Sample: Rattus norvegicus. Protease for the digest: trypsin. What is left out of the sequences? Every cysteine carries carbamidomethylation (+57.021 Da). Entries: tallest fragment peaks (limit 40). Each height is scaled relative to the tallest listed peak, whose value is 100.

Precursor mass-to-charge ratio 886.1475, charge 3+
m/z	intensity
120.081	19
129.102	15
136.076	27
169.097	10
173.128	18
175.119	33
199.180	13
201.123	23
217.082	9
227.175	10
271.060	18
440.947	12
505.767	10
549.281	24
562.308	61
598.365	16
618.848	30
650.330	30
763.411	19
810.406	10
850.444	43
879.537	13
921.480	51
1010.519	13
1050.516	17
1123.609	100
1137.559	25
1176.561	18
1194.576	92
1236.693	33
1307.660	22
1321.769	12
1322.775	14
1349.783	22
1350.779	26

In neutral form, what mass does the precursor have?
First m/z − 1.00728, then × 3: 2655.421 Da.

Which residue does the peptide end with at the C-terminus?
R, that is, arginine.

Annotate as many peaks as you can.
y1 +R (175.12), y4 +CTL (549.28), y5 +T (650.33), y6 +L (763.41), y7 +S (850.44), y8 +A (921.48), y9 +E (1050.52), y10 +S (1137.56), y11 +G (1194.58), y12 +L (1307.66), b2 +LS (201.12), b5 +LQR (598.37), b8 +PAL (879.54), b10 +ED (1123.61), b10²⁺ (562.31), b11 +L (1236.69), b11²⁺ (618.85), b12 +L (1349.78), y11-H2O (1176.56), a2 (173.13), int PA (169.10), int LL-CO (199.18), int SE (217.08), int LL (227.18), b12 iso1 (1350.78)

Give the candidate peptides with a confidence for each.
LSLQRPALEDLLLGSEASLTCTLR (99%)

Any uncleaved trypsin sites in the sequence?
The peptide contains none.

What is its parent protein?
Immunoglobulin heavy constant epsilon (ENSRNOG00000063638, A0A8I5ZMX9), residues 118 to 141 (not unique: other genes encoding it, 2).

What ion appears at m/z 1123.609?
The ion b10 accounts for m/z 1123.609: the first 10 residues (LSLQRPALED), charge 1+.